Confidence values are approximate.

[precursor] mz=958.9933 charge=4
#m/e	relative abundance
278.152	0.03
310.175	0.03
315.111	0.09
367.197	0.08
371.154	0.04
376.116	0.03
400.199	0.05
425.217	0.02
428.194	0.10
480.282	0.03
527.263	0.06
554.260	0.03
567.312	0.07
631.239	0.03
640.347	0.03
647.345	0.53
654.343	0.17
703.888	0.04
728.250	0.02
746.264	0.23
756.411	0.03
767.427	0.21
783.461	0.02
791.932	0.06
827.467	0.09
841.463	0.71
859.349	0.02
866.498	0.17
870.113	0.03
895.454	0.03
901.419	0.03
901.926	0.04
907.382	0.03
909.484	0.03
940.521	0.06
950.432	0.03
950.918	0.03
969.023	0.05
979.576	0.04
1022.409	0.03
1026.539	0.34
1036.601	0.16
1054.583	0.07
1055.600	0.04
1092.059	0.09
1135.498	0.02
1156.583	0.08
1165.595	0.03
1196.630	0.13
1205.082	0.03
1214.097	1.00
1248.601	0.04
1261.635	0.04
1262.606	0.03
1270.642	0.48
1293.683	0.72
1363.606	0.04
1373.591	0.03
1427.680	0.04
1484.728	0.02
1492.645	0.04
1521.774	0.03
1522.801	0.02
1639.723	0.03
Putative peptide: LAVTRLEGVDEATRAVPTGDMEDLPC[+57.0215]GLVLSSIGYK
Match confidence: 99%
Also possible: n/a
Mods: carbamidomethylation on C26; Molecular formula: C165H274N44O56S2; Theoretical neutral mass: 3831.9387 Da; Error: +1.4 ppm; Share of listed intensity explained: 83%; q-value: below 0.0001; Order taken from the database: L1-D10, E11-R14, P17-T18, Y35-K36
Matched peaks:
310.175,y(2)
367.197,y(3)
480.282,y(4)
567.312,y(5)
654.343,y(6)
767.427,y(7)
866.498,y(8)
979.576,y(9)
1036.601,y(10)
1196.630,y(11)
1293.683,y(12)
647.345,y(12)++
703.888,y(13)++
1054.583,b(10)
756.411,b(14)++
791.932,b(15)++
841.463,b(16)++
940.521,b(18)++
969.023,b(19)++
1026.539,b(20)++
1092.059,b(21)++
1156.583,b(22)++
1214.097,b(23)++
1270.642,b(24)++
1427.680,b(27)++
1205.082,b(23)-H2O++
1261.635,b(24)-H2O++
315.111,int PC[+57.0215]G
371.154,int PTGD
376.116,int DME
428.194,int LPC[+57.0215]G
527.263,int PC[+57.0215]GLV
631.239,int PTGDME
640.347,int PC[+57.0215]GLVL

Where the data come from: Species in the dataset: Homo sapiens and Mus musculus. Digested with trypsin. The instrument used was Q Exactive.